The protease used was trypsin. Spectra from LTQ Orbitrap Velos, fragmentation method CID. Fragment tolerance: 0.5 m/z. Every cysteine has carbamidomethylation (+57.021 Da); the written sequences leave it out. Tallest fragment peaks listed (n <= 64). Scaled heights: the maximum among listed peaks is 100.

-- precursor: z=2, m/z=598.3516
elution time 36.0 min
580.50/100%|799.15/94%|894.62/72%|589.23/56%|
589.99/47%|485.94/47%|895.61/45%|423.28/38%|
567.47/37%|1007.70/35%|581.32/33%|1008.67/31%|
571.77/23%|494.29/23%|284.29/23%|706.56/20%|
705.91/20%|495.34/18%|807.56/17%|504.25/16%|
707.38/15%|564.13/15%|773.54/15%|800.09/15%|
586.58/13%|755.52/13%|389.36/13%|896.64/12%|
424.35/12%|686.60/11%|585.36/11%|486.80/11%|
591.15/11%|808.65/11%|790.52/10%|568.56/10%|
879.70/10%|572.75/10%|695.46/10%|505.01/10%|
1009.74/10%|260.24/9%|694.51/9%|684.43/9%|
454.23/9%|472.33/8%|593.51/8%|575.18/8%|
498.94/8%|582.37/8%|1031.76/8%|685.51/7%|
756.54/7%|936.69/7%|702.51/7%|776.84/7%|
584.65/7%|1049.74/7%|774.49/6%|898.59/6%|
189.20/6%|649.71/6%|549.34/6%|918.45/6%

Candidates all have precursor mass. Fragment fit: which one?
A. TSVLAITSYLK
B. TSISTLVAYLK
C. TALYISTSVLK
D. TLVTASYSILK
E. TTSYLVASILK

Answer: B
b and y ions matched: 11 for A, 15 for B, 4 for C, 4 for D and 4 for E.

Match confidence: 99%
Identified fragments: 189.20 (b2+), 260.24 (y2+), 284.29 (b3-H2O+), 389.36 (b4+), 423.28 (y3+), 424.35 (y3+ isotope), 472.33 (b5-H2O+), 494.29 (y4+), 585.36 (b6-H2O+), 589.23 (precursor-H2O++), 593.51 (y5+), 684.43 (b7-H2O+), 702.51 (b7+), 706.56 (y6+), 755.52 (b8-H2O+), 773.54 (b8+), 774.49 (b8+ isotope), 790.52 (y7-NH3+), 807.56 (y7+), 808.65 (y7+ isotope), 894.62 (y8+), 895.61 (y8+ isotope), 918.45 (b9-H2O+), 936.69 (b9+), 1007.70 (y9+), 1031.76 (b10-H2O+), 1049.74 (b10+)